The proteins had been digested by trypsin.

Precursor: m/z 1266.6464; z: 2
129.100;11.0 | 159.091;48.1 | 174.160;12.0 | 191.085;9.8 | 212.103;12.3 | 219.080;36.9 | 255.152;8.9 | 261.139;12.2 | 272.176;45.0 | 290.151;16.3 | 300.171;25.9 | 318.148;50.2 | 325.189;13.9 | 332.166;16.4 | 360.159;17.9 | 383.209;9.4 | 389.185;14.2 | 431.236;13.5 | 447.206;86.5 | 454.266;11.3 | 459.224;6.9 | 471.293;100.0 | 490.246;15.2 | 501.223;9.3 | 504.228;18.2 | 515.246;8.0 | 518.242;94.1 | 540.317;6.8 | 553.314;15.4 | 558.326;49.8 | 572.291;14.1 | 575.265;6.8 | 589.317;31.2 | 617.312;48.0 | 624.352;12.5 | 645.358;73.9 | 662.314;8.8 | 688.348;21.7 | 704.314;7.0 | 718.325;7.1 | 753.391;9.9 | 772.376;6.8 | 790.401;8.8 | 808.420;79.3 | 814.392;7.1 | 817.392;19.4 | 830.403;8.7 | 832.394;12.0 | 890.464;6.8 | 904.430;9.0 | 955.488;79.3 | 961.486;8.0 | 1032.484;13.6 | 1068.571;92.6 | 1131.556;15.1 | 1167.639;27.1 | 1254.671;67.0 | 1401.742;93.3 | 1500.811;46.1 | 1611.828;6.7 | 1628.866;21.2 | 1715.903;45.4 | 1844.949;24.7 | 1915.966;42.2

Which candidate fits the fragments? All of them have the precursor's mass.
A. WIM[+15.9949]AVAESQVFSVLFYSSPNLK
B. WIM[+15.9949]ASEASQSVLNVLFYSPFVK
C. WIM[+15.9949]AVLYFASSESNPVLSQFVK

A; WIM[+15.9949]AVAESQVFSVLFYSSPNLK.

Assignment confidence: secure
Labelled peaks:
  471.293 y4
  558.326 y5
  645.358 y6
  808.420 y7
  955.488 y8
  1068.571 y9
  1167.639 y10
  1254.671 y11
  1401.742 y12
  1500.811 y13
  1628.866 y14
  1715.903 y15
  1844.949 y16
  1915.966 y17
  300.171 b2
  447.206 b3
  518.242 b4
  617.312 b5
  688.348 b6
  817.392 b7
  904.430 b8
  1032.484 b9
  1131.556 b10
  454.266 y4-NH3
  540.317 y5-H2O
  790.401 y7-H2O
  1611.828 y14-NH3
  383.209 b3-CH4SO
  553.314 b5-CH4SO
  624.352 b6-CH4SO
  753.391 b7-CH4SO
  272.176 a2
  490.246 a4
  589.317 a5
  191.085 M[+15.9949]A-CO internal
  212.103 PN internal
  219.080 M[+15.9949]A internal
  318.148 M[+15.9949]AV internal
  325.189 PNL internal
  332.166 IM[+15.9949]A internal
  389.185 M[+15.9949]AVA internal
  159.091 imm. W